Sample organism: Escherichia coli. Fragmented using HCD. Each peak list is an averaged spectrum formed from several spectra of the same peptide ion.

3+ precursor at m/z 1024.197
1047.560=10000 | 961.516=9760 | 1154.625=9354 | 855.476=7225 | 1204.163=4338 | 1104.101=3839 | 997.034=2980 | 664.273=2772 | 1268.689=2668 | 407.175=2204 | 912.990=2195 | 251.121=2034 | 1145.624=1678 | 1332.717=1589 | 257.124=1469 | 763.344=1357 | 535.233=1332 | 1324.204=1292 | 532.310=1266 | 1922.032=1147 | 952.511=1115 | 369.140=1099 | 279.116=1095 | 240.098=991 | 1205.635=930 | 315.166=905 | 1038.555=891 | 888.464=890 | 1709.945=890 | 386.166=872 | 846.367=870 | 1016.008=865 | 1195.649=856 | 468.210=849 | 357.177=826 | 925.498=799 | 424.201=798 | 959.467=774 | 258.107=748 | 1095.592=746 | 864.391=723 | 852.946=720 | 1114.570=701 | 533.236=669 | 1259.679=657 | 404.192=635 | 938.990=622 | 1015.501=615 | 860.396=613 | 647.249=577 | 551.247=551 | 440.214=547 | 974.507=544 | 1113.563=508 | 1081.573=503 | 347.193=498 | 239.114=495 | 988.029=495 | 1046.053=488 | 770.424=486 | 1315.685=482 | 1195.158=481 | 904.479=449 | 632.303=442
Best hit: MFQQEVTITAPN[+0.9840]GLHTRPAAQFVKEAKG - 99%
Mods: deamidation on N12
Bonds covered: 13 of 27
Protein match: Phosphocarrier protein HPr (ptsH, P0AA04)
Species: Escherichia coli
Peak assignments: y18^2+ = 961.516, y22^2+ = 1154.625, y16^2+ = 855.476, y23^2+ = 1204.163, y21^2+ = 1104.101, y19^2+ = 997.034, b5 = 664.273, y24^2+ = 1268.689, b3 = 407.175, y17^2+ = 912.990, a2 = 251.121, y11 = 1145.624, y25^2+ = 1332.717, int. QQ = 257.124, b6 = 763.344, b4 = 535.233, y25-17^2+ = 1324.204, y5 = 532.310, y18 = 1922.032, y18-18^2+ = 952.511, b2 = 279.116, int. QE-18 = 240.098, y16 = 1709.945, int. QQE = 386.166, y23-17^2+ = 1195.649, int. QEV = 357.177, b8-18 = 959.467, int. QE = 258.107, y21-17^2+ = 1095.592, b7 = 864.391, int. FQQE = 533.236, y24-18^2+ = 1259.679, int. FQQ = 404.192, b5-17 = 647.249, int. HT = 239.114, y19-18^2+ = 988.029, y14^2+ = 770.424, y23-18^2+ = 1195.158, y17-17^2+ = 904.479